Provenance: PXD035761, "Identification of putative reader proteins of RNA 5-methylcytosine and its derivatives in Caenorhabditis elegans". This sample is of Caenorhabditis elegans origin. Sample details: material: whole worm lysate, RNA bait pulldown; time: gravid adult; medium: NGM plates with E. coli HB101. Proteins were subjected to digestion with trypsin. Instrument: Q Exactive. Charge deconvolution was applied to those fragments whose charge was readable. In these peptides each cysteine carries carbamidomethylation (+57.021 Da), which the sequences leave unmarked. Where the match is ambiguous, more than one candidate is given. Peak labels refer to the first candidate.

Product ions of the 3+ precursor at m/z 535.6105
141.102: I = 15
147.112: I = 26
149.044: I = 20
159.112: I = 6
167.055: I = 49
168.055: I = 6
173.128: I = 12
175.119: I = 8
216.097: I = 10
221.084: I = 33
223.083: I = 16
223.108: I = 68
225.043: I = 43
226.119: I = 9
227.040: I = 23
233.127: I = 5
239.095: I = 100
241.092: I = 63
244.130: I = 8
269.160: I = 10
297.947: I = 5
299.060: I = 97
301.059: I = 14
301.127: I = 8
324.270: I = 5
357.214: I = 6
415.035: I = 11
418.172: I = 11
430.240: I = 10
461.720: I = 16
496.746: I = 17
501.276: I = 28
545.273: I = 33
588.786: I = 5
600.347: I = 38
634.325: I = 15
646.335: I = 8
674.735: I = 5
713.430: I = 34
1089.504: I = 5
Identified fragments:
y1 +R	175.119
b4	430.240
b6 +GL	600.347
b7 +I	713.430
b7++	357.214
a2	159.112
Candidates, best first:
* VSSRGLINCSENIR: 0.90
PTMs: only the fixed ones; Explained intensity: 11%; Bond coverage: 4 of 13; Protein match: Probable ATP-dependent RNA helicase DHX35 homolog (ddx-35, Q9BKQ8); Residues: 616-629; Protein's organism: Caenorhabditis elegans; Residues the ladder does not order: V1-R4, G5-L6, N8-I13